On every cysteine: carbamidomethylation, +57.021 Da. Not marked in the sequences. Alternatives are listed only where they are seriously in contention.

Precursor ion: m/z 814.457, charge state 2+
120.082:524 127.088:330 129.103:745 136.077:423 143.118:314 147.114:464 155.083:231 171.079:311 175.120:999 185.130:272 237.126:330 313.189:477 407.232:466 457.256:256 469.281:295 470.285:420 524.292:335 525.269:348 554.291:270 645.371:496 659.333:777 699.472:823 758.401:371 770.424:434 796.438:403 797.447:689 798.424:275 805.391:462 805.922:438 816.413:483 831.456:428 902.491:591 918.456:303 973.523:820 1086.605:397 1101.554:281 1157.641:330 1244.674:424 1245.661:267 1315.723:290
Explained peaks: 147.114 [y1 +K], 645.371 [y7], 831.456 [y8 +W], 902.491 [y9 +A], 973.523 [y10 +A], 1086.605 [y11 +L], 1157.641 [y12 +A], 1244.674 [y13 +S], 1315.723 [y14 +A], 185.130 [b2 +AL], 313.189 [b3 +Q], 797.447 [b9], 129.103 [y1-H2O], 770.424 [y16-NH3^2], 524.292 [b6-H2O], 525.269 [b6-NH3]
Shortlist:
1) ALQASALAAWGGKAANK (confident, 99%)
Mods: none | Formula: C72H118N22O21 | Theoretical neutral mass: 1626.8842 Da | Share of listed intensity explained: 43% | Bond coverage: 10 of 16 | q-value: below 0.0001 | Protein match: Fructose-bisphosphate aldolase B (ALDOB, P05062) | Organism: Homo sapiens | Precursor neutral mass: 1626.899 Da | Residues whose order the peaks leave open: A1-L2, G11-N16

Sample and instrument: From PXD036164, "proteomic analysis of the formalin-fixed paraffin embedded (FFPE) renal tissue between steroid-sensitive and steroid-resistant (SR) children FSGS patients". This one is from Homo sapiens. Sample conditions: material: kidney biopsy, formalin-fixed paraffin-embedded; clinical group: focal segmental glomerulosclerosis (children). Digest: trypsin. Tandem mass spectra were obtained on Q Exactive HF by means of HCD fragmentation.